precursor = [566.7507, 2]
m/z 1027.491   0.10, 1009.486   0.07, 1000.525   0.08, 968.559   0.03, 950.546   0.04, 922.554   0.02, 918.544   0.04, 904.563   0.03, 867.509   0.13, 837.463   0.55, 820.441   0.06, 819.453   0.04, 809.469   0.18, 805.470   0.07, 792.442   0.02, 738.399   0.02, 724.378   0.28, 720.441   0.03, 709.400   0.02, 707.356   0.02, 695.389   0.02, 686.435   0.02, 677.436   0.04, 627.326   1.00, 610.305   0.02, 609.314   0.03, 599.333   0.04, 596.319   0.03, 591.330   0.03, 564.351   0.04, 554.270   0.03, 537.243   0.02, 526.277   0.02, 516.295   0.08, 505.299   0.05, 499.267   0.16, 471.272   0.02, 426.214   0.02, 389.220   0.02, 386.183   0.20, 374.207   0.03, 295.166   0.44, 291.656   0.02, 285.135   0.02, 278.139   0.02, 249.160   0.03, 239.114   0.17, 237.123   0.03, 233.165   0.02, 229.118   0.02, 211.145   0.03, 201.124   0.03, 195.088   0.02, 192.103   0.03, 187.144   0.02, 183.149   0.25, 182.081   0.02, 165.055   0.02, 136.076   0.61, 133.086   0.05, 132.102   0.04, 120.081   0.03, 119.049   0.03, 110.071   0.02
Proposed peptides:
- THCHLDMLY: favoured, 80%
- other: outside chance, 20%
Assignments:
Imm-H: 110.071
Imm-Y: 136.076
y1: 182.081
b2: 239.114
y2: 295.166
y3: 426.214
Looks chimeric with: THFLQPIYL (2+), giving y1 132.102, b3 386.183, b4 499.267, y4 505.299, b5 627.326, b6 724.378, b7 837.463, b8 1000.525

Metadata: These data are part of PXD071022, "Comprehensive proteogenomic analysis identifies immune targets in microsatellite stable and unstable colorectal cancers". The biological material was derived from Homo sapiens. Protease treatment was omitted before the peptides were measured. MS/MS acquired on Orbitrap Ascend.